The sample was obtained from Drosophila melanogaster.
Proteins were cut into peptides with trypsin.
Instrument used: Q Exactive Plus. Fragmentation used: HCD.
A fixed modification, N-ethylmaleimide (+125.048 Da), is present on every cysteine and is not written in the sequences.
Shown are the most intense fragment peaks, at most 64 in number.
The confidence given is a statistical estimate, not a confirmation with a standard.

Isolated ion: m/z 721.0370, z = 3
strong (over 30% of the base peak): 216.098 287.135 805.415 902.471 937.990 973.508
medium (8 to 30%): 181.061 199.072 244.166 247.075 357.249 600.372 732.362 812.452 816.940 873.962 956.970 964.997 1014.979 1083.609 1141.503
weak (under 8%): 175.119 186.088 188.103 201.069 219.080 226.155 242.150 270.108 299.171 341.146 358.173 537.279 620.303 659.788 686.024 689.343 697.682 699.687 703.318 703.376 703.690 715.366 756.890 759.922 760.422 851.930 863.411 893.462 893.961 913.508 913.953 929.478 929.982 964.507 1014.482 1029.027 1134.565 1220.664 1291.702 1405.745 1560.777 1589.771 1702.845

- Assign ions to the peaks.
  244.17 y2; 357.25 y3; 600.37 y5; 812.45 y7; 913.51 y8; 1083.61 y10; 1220.66 y11; 1291.70 y12; 1405.75 y13; 703.38 y13++; 759.92 y14++; 816.94 y15++; 873.96 y16++; 902.47 y17++; 937.99 y18++; 973.51 y19++; 216.10 b2; 287.14 b3; 358.17 b4; 226.16 y2-H2O; 893.46 y17-H2O++; 893.96 y17-NH3++; 929.48 y18-NH3++; 964.51 y19-H2O++; 965.00 y19-NH3++; 1029.03 y20-NH3++; 199.07 b2-NH3; 270.11 b3-NH3; 341.15 b4-NH3; 188.10 a2; 715.37 precursor-NH3+++; 186.09 int NA; 299.17 int LNA; 760.42 y14++ M+1; 929.98 y18-NH3++ M+1

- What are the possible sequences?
  SQAAGNNLNAHGITPDKDLPK [near certain]